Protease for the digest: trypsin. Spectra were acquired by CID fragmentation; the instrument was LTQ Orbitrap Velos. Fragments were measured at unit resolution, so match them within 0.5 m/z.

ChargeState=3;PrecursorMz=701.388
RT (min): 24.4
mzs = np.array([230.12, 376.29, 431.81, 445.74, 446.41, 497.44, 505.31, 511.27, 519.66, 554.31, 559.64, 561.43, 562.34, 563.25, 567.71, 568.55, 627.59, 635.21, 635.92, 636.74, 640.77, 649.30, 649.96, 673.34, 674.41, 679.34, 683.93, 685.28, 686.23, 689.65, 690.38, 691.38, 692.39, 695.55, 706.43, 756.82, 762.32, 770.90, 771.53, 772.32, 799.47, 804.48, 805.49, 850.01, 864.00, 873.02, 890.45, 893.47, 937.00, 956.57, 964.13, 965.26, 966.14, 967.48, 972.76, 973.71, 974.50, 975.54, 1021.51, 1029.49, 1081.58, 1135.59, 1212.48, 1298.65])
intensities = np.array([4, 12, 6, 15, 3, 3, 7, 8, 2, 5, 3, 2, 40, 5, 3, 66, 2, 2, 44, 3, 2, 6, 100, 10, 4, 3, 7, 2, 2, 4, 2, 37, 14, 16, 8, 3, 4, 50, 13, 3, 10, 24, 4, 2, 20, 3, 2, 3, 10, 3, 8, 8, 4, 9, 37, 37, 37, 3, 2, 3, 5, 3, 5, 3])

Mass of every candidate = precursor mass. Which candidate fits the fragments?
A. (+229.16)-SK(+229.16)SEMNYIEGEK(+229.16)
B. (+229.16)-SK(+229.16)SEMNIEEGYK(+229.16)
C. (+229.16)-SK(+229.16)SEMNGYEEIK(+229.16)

Candidate A. Matched b and y ions: 22 for A, 14 for B and 13 for C.

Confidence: firm, 99%
Labelled peaks: 376.29 y1; 445.74 b4++; 505.31 y2; 511.27 b5++; 562.34 y3; 563.25 y3 isotope; 568.55 b6++; 649.96 b7++; 673.34 y4-H2O; 691.38 y4; 692.39 y4 isotope; 695.55 precursor-H2O+++; 706.43 b8++; 770.90 b9++; 799.47 b10++; 804.48 y5; 805.49 y5 isotope; 864.00 b11++; 890.45 b4; 893.47 y11++; 967.48 y6; 1021.51 b5; 1081.58 y7; 1135.59 b6; 1212.48 y8; 1298.65 b7